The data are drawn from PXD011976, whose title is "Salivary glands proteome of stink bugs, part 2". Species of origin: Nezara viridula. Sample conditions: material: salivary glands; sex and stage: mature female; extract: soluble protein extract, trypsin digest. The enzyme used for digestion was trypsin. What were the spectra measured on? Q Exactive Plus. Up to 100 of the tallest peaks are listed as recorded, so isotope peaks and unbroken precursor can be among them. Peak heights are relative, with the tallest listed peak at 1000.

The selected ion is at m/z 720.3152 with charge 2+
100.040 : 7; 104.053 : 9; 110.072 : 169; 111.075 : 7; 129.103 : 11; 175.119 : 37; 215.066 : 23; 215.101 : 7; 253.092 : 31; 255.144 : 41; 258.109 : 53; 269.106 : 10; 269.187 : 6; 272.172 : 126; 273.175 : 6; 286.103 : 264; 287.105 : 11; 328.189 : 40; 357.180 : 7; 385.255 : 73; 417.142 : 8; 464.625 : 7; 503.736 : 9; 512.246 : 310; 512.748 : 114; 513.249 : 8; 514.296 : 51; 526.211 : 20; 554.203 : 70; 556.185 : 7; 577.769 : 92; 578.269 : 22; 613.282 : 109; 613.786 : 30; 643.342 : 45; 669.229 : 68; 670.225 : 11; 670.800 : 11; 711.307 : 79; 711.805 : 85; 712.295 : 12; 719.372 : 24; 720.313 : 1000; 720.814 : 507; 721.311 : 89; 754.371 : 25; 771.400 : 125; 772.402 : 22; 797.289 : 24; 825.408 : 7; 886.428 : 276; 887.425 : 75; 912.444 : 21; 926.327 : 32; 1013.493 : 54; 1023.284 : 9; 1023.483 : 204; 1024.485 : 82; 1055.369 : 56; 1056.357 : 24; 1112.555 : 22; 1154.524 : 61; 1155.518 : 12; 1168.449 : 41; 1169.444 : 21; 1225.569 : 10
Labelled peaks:
175.119 → y(1) +R
272.172 → y(2) +P
385.255 → y(3) +L
514.296 → y(4) +E
643.342 → y(5) +E
771.400 → y(6) +Q
886.428 → y(7) +D
1023.483 → y(8) +H
512.246 → y(8) 2+
1154.524 → y(9) +M
577.769 → y(9) 2+
1225.569 → y(10) +A
613.282 → y(10) 2+
670.800 → y(11) 2+ +D
100.040 → b(1) +(ac)-G
215.066 → b(2) +D
286.103 → b(3) +A
417.142 → b(4) +M
554.203 → b(5) +H
669.229 → b(6) +D
797.289 → b(7) +Q
926.327 → b(8) +E
1055.369 → b(9) +E
1168.449 → b(10) +L
255.144 → y(2)-NH3
754.371 → y(6)-NH3
503.736 → y(8)-NH3 2+
258.109 → a(3)
526.211 → a(5)
711.307 → p-H2O 2+
711.805 → p-NH3 2+
720.313 → p 2+
253.092 → internal HD
269.106 → internal MH
104.053 → immonium M
110.072 → immonium H
111.075 → immonium H 13C
273.175 → y(2) 13C
287.105 → b(3) 13C
512.748 → y(8) 2+ 13C
513.249 → y(8) 2+ 13C2
578.269 → y(9) 2+ 13C
613.786 → y(10) 2+ 13C
720.814 → p 2+ 13C
721.311 → p 2+ 13C2
772.402 → y(6) 13C
887.425 → y(7) 13C
1024.485 → y(8) 13C
1155.518 → y(9) 13C
1169.444 → b(10) 13C
ID: (ac)-GDAMHDQEELPR (very strong, 99%)
Modifications: acetylation on the N-terminus
Elemental formula: C58H90N18O23S
Theoretical neutral mass: 1438.6147 Da
Matched intensity: 95%
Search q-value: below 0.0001
Source protein: Eukaryotic translation initiation factor 3 subunit D (NEZAVI_LOCUS565, A0A9P0E2V2)
Taxon: Nezara viridula
Stretches of unproven order: none